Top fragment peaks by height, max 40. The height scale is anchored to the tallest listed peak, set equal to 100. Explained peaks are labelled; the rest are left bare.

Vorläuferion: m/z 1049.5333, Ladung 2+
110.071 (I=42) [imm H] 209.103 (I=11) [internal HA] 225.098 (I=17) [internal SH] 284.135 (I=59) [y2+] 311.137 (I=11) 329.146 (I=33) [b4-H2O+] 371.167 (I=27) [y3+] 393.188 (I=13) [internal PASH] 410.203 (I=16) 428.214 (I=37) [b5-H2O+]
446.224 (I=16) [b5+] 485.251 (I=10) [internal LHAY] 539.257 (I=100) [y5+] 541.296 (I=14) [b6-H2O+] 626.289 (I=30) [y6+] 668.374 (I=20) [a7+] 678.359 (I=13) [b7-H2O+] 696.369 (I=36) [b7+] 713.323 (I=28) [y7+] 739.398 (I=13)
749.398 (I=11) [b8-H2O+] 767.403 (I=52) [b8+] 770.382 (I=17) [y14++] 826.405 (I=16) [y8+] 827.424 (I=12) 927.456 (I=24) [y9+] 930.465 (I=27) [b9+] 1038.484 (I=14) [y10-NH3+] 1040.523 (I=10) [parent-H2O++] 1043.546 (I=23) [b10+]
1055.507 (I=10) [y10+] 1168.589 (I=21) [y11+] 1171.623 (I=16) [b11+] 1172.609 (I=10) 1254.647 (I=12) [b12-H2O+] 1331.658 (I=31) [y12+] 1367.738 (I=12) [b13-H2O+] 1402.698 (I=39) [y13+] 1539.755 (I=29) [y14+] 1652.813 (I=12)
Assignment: SGTTVLHAYLQTLSSPASHQ
Confidence in the match: 99%
Mods: none
Molecular formula: C91H144N26O31
Monoisotopic mass: 2097.0491 Da
Precursor mass error: +1.4 ppm
Matched intensity: 92%
Bonds covered: 13 of 19
Residues the ladder does not order: S1-V5, P16-A17, H19-Q20

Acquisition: Sample details: run type: standard. Fragmentation by HCD. Origin: chemical peptide synthesis.